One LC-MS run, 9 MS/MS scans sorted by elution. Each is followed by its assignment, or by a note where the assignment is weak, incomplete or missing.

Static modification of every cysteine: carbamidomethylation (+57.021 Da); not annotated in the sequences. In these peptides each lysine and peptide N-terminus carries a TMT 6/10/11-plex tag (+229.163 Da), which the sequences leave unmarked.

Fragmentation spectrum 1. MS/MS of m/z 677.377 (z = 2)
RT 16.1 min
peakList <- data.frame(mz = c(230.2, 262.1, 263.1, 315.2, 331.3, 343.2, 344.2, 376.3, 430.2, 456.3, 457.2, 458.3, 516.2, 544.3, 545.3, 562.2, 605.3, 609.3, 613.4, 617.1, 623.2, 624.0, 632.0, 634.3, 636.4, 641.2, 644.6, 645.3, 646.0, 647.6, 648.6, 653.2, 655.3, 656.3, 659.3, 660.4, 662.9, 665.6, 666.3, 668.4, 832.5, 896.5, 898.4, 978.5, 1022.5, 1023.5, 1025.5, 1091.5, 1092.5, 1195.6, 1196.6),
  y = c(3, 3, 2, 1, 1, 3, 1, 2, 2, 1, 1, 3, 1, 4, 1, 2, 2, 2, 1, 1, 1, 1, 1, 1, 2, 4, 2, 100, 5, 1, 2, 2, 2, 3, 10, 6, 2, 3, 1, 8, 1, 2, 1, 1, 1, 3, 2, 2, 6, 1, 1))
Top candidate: TLDSMNSK
Certainty: 0.20
Next best: VEGSM(+15.99)TQK (confidence 0.20); something unlisted (confidence 0.60)
Annotation (best match):
precursor-H2O 2+ 668.4
y7 1023.5

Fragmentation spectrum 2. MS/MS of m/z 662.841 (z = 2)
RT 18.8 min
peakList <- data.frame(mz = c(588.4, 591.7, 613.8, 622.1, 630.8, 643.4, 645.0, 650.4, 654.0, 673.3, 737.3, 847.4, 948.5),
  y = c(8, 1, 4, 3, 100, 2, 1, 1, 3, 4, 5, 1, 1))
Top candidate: M(+15.99)TSGDVLSNR
Certainty: 0.90
Next best: none
Explained intensity: 12% | Backbone bonds with an ion: 1 of 9 | Residues whose order the peaks leave open: M1-D5, V6-R10
Annotation:
y5 588.4
precursor-H2O 2+ 654.0
b5 737.3

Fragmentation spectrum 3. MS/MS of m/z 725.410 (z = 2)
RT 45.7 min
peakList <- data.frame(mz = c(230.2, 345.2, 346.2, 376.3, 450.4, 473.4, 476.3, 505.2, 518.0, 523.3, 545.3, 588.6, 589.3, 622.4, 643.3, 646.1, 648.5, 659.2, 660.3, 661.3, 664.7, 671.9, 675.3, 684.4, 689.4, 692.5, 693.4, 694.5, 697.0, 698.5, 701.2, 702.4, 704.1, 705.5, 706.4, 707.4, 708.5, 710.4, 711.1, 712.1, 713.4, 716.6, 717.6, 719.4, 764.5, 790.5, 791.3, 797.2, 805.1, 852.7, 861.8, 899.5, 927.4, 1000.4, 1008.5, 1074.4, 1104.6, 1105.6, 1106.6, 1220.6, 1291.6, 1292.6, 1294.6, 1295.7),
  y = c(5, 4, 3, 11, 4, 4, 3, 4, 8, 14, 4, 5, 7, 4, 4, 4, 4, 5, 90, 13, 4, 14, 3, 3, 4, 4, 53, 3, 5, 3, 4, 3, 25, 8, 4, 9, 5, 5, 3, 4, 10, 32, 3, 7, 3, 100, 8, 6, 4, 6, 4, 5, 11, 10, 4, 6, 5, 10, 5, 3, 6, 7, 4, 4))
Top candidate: NSNDPAVFK
Certainty: 0.99
Next best: none
Explained intensity: 56% | Backbone bonds with an ion: 6 of 8 | Residues whose order the peaks leave open: N1-N3
Annotation:
y1 376.3
y2 523.3
b3 545.3
y3 622.4
b4-NH3 643.3
b4 660.3
b4 isotope 661.3
y4 693.4
y4 isotope 694.5
precursor-H2O 2+ 716.6
y5 790.5
y5 isotope 791.3
b7 927.4
b8 1074.4

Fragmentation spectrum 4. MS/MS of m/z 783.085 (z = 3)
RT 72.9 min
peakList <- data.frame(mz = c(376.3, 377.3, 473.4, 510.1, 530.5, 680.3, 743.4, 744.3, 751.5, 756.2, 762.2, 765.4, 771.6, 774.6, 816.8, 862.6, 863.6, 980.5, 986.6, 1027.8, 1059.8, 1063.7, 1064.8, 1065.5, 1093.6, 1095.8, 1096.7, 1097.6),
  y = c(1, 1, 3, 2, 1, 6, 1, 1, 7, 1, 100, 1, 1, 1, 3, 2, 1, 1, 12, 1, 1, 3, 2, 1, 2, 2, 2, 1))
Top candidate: M(+15.99)PIEGSENPERPFLEK
Certainty: 0.90
Next best: none
Explained intensity: 7% | Backbone bonds with an ion: 3 of 15 | Residues whose order the peaks leave open: M1-E4, G5-E7, N8-E10, R11-K16
Annotation:
y6 2+ 510.1
y9 2+ 680.3
y12 2+ 816.8

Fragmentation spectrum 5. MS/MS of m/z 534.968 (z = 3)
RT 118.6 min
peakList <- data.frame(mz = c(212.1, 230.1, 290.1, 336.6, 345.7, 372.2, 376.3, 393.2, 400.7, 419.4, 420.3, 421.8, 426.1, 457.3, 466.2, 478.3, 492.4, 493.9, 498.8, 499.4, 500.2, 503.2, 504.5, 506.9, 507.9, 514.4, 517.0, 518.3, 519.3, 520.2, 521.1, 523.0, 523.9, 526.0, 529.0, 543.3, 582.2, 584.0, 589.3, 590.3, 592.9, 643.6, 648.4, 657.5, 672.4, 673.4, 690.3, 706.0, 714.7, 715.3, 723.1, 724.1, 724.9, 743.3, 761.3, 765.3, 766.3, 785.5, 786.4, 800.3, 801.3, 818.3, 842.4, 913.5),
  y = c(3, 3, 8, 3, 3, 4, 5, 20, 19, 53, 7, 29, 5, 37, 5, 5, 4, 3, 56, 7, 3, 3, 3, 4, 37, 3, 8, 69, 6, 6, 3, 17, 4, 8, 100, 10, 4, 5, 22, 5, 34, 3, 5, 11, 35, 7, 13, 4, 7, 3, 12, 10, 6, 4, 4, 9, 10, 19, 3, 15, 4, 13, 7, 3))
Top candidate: DLTLLGATAVEDR
Certainty: 0.99
Next best: none
Explained intensity: 72% | Backbone bonds with an ion: 9 of 12 | Residues whose order the peaks leave open: D1-T3, D12-R13
Annotation:
y2 290.1
y6 2+ 345.7
b5 2+ 393.2
y8-H2O 2+ 400.7
b6 2+ 421.8
b7 2+ 457.3
y9 2+ 466.2
b8-H2O 2+ 498.8
b8 2+ 507.9
y4 518.3
y4 isotope 519.3
y10 2+ 523.0
precursor-H2O 3+ 529.0
b9 2+ 543.3
y5 589.3
y5 isotope 590.3
b10 2+ 592.9
b11 2+ 657.5
b4 672.4
b4 isotope 673.4
y6 690.3
y7 761.3
b5 785.5
b5 isotope 786.4
y8-H2O 800.3
y8 818.3
b6 842.4
b7 913.5

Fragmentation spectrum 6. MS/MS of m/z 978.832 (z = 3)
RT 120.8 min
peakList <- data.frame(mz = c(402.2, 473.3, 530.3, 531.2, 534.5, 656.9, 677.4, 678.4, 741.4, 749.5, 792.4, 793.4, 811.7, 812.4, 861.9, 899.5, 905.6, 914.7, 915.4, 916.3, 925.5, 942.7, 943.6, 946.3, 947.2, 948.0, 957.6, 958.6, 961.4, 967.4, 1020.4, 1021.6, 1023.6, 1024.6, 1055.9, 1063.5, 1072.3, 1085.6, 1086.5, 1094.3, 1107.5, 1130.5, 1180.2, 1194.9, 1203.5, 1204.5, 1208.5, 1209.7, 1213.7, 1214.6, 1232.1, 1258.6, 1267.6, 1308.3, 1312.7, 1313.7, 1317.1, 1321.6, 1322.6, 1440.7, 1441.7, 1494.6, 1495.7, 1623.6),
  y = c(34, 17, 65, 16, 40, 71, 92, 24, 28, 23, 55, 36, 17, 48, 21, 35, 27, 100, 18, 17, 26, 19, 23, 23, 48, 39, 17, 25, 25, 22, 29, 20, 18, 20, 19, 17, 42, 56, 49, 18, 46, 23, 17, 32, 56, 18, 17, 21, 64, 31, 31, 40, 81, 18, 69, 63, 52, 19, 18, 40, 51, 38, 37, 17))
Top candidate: IGVGGGAASSVQVQGDNTSDLDFGAVQR
Certainty: 0.99
Next best: none
Explained intensity: 64% | Backbone bonds with an ion: 18 of 27 | Residues whose order the peaks leave open: I1-A7, S10-V11, D20-L21, Q27-R28
Annotation:
y3 402.2
y4 473.3
y5 530.3
y5 isotope 531.2
y6 677.4
y6 isotope 678.4
b7 741.4
b15 2+ 749.5
y7 792.4
y7 isotope 793.4
y15 2+ 811.7
b8 812.4
b9 899.5
y8 or b18-H2O 2+ 905.6
b18 2+ 914.7
y17 2+ 925.5
y9 1020.4
y9 isotope 1021.6
b21-H2O 2+ or b21-NH3 2+ 1063.5
b21 2+ 1072.3
b11 1085.6
b11 isotope 1086.5
y10 1107.5
b23 2+ 1203.5
y11 1208.5
y25-H2O 2+ 1209.7
b12 1213.7
b12 isotope 1214.6
b24 2+ 1232.1
b13 1312.7
b13 isotope 1313.7
b26 2+ 1317.1
y12 1322.6
b14 1440.7
y14 1494.6
y14 isotope 1495.7

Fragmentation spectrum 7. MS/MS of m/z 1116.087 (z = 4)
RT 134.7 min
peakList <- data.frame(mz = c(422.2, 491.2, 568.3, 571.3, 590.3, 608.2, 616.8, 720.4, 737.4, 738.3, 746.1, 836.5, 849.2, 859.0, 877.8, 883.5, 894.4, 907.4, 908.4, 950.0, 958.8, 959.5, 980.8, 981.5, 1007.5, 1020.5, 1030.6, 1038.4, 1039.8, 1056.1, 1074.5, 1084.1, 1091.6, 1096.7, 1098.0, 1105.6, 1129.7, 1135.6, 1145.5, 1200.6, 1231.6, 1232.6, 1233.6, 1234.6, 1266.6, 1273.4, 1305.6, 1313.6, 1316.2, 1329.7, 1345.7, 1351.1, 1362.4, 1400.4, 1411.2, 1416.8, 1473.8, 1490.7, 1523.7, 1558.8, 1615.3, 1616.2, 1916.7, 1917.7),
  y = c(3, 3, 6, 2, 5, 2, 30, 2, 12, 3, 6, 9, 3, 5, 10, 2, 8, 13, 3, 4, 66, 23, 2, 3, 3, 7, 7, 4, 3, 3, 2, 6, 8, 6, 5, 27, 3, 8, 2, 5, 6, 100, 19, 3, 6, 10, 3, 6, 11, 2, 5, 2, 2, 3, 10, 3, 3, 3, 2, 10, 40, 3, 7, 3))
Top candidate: EEEEEEKEPEAEPPVPPQVSVEVALPPPAEHEVK
Certainty: 0.99
Next best: none
Explained intensity: 66% | Backbone bonds with an ion: 16 of 33 | Residues whose order the peaks leave open: E1-E4, E5-E8, P9-E10, P16-Q18, S20-E22, P28-K34
Annotation:
y8 2+ 568.3
y9 2+ 616.8
b4 746.1
y22 3+ 849.2
b10 2+ 859.0
b11 2+ 894.4
b12 2+ or y25 3+ 958.8
b13 2+ 1007.5
y7 1038.4
b14 2+ 1056.1
b15 2+ 1105.6
y8 1135.6
y9 1232.6
y9 isotope 1233.6
b18 2+ 1266.6
y22 2+ 1273.4
b19 2+ 1316.2
y10 1345.7
y11 1416.8
b22 2+ 1473.8
b8 1490.7
b24 2+ 1558.8
b25 2+ 1615.3
b12 1916.7
b12 isotope 1917.7

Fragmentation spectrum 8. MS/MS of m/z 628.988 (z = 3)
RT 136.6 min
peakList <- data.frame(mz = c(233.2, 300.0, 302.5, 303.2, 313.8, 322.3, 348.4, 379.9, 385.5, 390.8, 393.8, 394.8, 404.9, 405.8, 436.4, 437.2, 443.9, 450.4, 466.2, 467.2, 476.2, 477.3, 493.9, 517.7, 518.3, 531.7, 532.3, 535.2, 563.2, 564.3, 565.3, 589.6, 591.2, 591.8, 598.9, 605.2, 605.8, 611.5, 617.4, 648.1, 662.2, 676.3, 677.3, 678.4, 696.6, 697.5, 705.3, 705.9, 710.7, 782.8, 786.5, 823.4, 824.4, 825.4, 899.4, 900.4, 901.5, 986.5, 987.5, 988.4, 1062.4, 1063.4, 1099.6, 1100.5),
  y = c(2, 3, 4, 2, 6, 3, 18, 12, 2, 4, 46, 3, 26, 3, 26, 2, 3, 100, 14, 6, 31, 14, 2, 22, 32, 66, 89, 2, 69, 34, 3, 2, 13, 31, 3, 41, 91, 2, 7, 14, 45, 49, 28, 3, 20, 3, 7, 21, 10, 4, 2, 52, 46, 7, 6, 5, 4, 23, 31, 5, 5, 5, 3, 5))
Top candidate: VHCCLYFISPFGR
Certainty: 0.99
Next best: none
Explained intensity: 52% | Backbone bonds with an ion: 8 of 12 | Residues whose order the peaks leave open: V1-H2, P10-R13
Annotation:
b3 2+ 313.8
b4 2+ 393.8
b5 2+ 450.4
b2 466.2
y4 476.2
y8 2+ 493.9
b6 2+ 531.7
y5 563.2
y5 isotope 564.3
b7 2+ 605.2
b8 2+ 662.2
y6 676.3
y6 isotope 677.3
b9 2+ 705.3
y11 2+ 710.7
b4 786.5
y7 823.4
b5 899.4
b5 isotope 900.4
y8 986.5
b6 1062.4
y9 1099.6

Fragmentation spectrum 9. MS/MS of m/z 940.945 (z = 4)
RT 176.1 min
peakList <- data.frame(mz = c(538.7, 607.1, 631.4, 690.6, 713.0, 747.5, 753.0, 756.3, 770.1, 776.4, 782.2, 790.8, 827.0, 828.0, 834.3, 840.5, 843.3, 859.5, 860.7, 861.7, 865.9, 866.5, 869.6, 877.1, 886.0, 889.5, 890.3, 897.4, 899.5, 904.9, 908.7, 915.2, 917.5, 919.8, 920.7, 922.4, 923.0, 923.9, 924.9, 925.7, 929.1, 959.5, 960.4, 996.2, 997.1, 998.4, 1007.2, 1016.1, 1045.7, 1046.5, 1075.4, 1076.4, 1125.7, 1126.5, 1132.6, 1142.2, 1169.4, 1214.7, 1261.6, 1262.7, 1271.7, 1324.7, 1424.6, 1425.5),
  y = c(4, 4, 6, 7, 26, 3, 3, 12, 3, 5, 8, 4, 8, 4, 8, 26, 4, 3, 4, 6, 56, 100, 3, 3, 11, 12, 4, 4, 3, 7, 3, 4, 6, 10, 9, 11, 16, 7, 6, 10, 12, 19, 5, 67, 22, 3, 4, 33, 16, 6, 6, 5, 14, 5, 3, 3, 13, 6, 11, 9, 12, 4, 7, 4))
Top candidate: VDSDDQWGEYSCVFLPEPM(+15.99)GTANIQLHGPPR
Certainty: 0.90
Next best: none
Explained intensity: 48% | Backbone bonds with an ion: 11 of 30 | Residues whose order the peaks leave open: V1-Q6, P16-N23, I24-R31
Annotation:
b10 2+ 713.0
b11 2+ 756.3
y16 2+ 865.9
b13 2+ 886.0
b6 889.5
b6 isotope 890.3
y8-H2O 899.5
y8 917.5
y17 2+ 922.4
b14 2+ 959.5
y18 2+ 996.2
b15 2+ 1016.1
y19 2+ 1045.7
b7 1075.4
b7 isotope 1076.4
y20 2+ 1125.7
b8 1132.6
y21 2+ 1169.4
b9 1261.6
b9 isotope 1262.7
b10 1424.6
b10 isotope 1425.5

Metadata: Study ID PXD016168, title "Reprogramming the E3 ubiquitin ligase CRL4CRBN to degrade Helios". Species: Homo sapiens. Sample details: run type: fraction series; strain: Jurkat; material: cells; health: T-cell acute lymphoblastic leukemia cell line; time: 4 hours; tmt channels: vehicle (DMSO) x3, ALV1 1 µM, ALV2 1 µM; fraction: 6. Proteolysis: trypsin. Instrument: Orbitrap Fusion Lumos; fragmentation: CID. Fragment m/z values are accurate only to about 0.5.